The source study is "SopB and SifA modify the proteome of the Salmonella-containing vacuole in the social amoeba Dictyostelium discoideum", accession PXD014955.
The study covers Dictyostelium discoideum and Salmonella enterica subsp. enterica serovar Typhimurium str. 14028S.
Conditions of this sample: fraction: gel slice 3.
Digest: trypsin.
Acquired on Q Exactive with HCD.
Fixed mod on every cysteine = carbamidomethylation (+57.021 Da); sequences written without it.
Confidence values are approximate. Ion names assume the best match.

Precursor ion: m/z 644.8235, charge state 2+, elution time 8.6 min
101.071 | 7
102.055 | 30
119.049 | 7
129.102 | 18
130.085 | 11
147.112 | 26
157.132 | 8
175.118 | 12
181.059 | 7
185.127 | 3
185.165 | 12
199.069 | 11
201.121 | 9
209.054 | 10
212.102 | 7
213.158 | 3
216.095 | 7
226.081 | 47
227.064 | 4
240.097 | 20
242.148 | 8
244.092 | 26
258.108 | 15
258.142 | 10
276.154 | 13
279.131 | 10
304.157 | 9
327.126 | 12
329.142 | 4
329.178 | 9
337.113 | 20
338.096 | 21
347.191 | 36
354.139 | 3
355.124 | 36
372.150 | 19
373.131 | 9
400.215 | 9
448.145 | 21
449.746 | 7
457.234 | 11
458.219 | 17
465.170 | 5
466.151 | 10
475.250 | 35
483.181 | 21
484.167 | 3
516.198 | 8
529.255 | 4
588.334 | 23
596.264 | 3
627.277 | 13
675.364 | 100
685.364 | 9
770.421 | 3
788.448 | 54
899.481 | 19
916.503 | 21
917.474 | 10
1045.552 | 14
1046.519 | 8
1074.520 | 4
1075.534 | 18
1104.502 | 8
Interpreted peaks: 147.112 -> y1 | 276.154 -> y2 | 347.191 -> y3 | 475.250 -> y4 | 588.334 -> y5 | 675.364 -> y6 | 788.448 -> y7 | 916.503 -> y8 | 1045.552 -> y9 | 244.092 -> b2 | 373.131 -> b3 | 129.102 -> y1-H2O | 130.085 -> y1-NH3 | 258.142 -> y2-H2O | 329.178 -> y3-H2O | 457.234 -> y4-H2O | 458.219 -> y4-NH3 | 899.481 -> y8-NH3 | 226.081 -> b2-H2O | 227.064 -> b2-NH3 | 355.124 -> b3-H2O | 483.181 -> b4-H2O | 484.167 -> b4-NH3 | 596.264 -> b5-H2O | 102.055 -> a1 | 216.095 -> a2 | 201.121 -> int. LS | 240.097 -> int. EQ-H2O | 242.148 -> int. QL | 258.108 -> int. EQ | 329.142 -> int. QAE | 354.139 -> int. NEQ-H2O | 372.150 -> int. NEQ | 400.215 -> int. SIQA | 101.071 -> imm. Q
Leading candidate: ENEQLSIQAEK, 0.99
Formula: C53H89N15O22
Mass error: +1.4 ppm
Explained intensity: 71%
Cleavages seen: 9 of 10
Protein match: Formin-A (forA, Q54WH2)
Residues: 1135-1145
Neutral mass: 1287.632 Da
Order not fixed by the main ion series: E1-N2